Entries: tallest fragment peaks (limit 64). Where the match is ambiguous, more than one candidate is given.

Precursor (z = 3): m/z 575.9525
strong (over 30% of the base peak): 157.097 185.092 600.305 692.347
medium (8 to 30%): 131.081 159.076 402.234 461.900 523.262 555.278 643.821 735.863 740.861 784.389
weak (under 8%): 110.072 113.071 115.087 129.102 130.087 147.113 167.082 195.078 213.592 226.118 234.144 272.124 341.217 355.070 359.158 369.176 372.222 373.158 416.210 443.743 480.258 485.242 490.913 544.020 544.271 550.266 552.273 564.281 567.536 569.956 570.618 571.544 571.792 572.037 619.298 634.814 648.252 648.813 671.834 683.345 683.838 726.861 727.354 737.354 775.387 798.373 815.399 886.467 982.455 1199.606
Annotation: 147.113 = y1; 234.144 = y2; 402.234 = y4; 886.467 = y8; 443.743 = y8++; 1199.606 = y11; 600.305 = y11++; 643.821 = y12++; 692.347 = y13++; 735.863 = y14++; 490.913 = y14+++; 784.389 = y15++; 523.262 = y15+++; 552.273 = y16+++; 159.076 = b2; 129.102 = y1-H2O; 130.087 = y1-NH3; 634.814 = y12-H2O++; 683.345 = y13-H2O++; 683.838 = y13-NH3++; 726.861 = y14-H2O++; 727.354 = y14-NH3++; 775.387 = y15-H2O++; 131.081 = a2; 157.097 = int. SP-CO; 167.082 = int. SP-H2O; 185.092 = int. SP; 272.124 = int. SPS; 369.176 = int. SPSP
Suggested sequence: ASPSPSPSEARQEPASK (prob. 0.99)
Modified residues: none | Molecular formula: C71H116N22O28 | Calculated mass: 1724.8329 Da | Precursor error: +1.6 ppm | Bonds covered: 10 of 16 | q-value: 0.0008 | From protein: Proline-rich transmembrane protein 2 (Prrt2, E9PUL5) | Residues: 97-113

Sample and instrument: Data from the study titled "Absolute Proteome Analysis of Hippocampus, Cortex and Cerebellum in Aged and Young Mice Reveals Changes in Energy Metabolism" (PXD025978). Taxon: Mus musculus. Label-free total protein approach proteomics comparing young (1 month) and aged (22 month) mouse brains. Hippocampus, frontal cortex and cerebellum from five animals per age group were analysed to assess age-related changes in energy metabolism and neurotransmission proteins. Recorded for this sample: strain: C57BL/10J; extract: SDS lysate, MED FASP LysC and trypsin digest. The protein sample was treated with trypsin for digestion. Instrument and fragmentation method: Q Exactive HF, HCD.